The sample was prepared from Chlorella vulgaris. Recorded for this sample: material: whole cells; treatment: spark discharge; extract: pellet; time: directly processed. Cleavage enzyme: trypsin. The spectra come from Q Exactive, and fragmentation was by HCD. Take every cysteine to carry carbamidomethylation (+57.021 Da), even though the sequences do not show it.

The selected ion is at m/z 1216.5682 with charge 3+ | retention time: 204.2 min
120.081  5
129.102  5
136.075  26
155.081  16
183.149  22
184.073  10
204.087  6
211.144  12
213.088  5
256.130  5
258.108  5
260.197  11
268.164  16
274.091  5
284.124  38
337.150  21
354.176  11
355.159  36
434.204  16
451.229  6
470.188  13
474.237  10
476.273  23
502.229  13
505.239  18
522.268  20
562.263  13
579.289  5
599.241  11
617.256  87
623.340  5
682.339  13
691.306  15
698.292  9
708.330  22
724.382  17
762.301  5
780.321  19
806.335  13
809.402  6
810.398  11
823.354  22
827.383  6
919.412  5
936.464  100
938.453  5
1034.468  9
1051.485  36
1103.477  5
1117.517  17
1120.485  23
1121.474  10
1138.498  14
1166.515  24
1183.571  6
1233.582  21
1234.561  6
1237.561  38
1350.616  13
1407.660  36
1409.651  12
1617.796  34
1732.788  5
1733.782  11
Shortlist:
#1 [+26.0157]-VNGGPAGEDLDSLYPGEAFDPLGLADDPDTFSELK: 0.60
Peak assignments: 936.464 (y8), 617.256 (int. PGEAFD), 1237.561 (y11), 284.124 (int. PGE), 1051.485 (b11), 1407.660 (y13), 355.159 (int. PAGE), 1617.796 (y15), 136.075 (imm. Y), 1166.515 (y10), 476.273 (y4), 1120.485 (b12-H2O), 708.330 (b8), 183.149 (int. PL-CO), 823.354 (b9), 337.150 (b4-NH3), 1233.582 (b13-H2O), 522.268 (b6), 505.239 (b6-NH3), 1117.517 (y21^2+), 724.382 (y6), 434.204 (b5-NH3), 155.081 (int. GP), 268.164 (int. PLG), 691.306 (b8-NH3), 1138.498 (b12), 470.188 (int. PAGED), 806.335 (b9-NH3), 1350.616 (y12), 502.229 (int. PGEAF), 562.263 (b7-NH3), 211.144 (int. PL), 354.176 (b4), 260.197 (y2), 1121.474 (b12-NH3), 1034.468 (y9-NH3), 1234.561 (b13-NH3), 809.402 (y15^2+), 451.229 (b5), 129.102 (y1-H2O), 120.081 (imm. F), 213.088 (int. DP), 919.412 (b10-NH3), 579.289 (b7), 623.340 (y5), 258.108 (int. AGE)